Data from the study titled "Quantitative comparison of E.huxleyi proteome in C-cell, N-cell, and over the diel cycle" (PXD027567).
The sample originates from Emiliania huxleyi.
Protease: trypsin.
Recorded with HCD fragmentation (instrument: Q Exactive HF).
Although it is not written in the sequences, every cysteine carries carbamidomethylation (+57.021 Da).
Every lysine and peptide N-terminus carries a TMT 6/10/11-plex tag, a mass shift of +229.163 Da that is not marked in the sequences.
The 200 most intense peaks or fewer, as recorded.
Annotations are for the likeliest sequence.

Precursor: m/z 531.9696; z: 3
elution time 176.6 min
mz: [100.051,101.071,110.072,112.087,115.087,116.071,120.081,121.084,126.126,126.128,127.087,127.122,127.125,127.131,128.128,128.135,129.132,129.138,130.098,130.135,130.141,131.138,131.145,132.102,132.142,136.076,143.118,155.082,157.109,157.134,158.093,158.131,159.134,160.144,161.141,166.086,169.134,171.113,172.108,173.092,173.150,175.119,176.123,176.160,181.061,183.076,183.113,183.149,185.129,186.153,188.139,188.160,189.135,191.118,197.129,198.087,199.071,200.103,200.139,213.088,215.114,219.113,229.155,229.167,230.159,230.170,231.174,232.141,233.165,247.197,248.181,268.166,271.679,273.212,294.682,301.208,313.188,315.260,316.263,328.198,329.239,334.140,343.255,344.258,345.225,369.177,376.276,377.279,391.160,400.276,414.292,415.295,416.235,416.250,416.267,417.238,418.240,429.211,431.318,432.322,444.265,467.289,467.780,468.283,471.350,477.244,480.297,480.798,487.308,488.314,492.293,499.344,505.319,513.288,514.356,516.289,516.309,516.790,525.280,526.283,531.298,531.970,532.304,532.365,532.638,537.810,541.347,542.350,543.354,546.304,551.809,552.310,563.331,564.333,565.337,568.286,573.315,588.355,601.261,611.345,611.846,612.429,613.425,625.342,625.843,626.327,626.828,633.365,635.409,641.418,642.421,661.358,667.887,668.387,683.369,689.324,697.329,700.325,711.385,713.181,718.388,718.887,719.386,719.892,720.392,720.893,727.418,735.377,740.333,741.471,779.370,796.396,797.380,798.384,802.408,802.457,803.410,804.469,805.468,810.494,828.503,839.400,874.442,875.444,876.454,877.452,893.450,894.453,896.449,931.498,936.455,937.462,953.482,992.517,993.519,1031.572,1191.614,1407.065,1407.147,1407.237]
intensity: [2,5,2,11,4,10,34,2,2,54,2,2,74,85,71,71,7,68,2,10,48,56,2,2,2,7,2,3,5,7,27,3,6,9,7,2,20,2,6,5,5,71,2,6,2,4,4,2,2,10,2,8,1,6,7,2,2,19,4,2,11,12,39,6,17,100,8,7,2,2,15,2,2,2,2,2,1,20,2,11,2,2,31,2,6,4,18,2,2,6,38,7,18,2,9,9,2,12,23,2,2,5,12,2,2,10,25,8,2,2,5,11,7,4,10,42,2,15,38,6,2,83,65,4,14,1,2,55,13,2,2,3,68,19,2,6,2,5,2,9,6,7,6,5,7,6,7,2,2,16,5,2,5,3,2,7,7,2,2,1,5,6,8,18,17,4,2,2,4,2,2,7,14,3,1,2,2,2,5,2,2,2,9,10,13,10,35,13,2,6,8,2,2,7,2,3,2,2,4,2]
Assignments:
175.119 y(1) +R
232.141 y(2) +G
345.225 y(3) +L
492.293 y(4) +F
563.331 y(5) +A
953.482 y(9)
477.244 y(9)++
626.327 y(12)++ +AQV
343.255 b(1) +I
414.292 b(2) +A
542.350 b(3) +Q
641.418 b(4) +V
1031.572 b(8)
157.109 y(1)-H2O
158.093 y(1)-NH3
215.114 y(2)-NH3
328.198 y(3)-NH3
546.304 y(5)-NH3
740.333 y(7)-NH3
839.400 y(8)-NH3
936.455 y(9)-NH3
315.260 a(1)
514.356 a(3)
613.425 a(4)
531.970 p+++
391.160 int PVGD[Cation:Na]
101.071 imm(Q)
112.087 imm(R-NH3)
120.081 imm(F)
230.170 cleaved tag
126.126 tag reporter
126.128 tag reporter
127.122 tag reporter
127.125 tag reporter
127.131 tag reporter
128.128 tag reporter
128.135 tag reporter
129.132 tag reporter
129.138 tag reporter
130.135 tag reporter
130.141 tag reporter
131.138 tag reporter
131.145 tag reporter
121.084 imm(F) 13C
132.142 tag reporter 13C
176.123 y(1) 13C
231.174 cleaved tag 13C
316.263 a(1) 13C
344.258 b(1) 13C
415.295 b(2) 13C
532.304 p+++ 13C
532.638 p+++ 13C2
543.354 b(3) 13C
564.333 y(5) 13C
565.337 y(5) 13C2
626.828 y(12)++ 13C
642.421 b(4) 13C
937.462 y(9)-NH3 13C
Rank 1: IAQVPVGDAFLGR with a sodium ion in place of a proton (+21.982 Da) (unlocalised) (prob. 0.90)
Observed mass: 1592.887 Da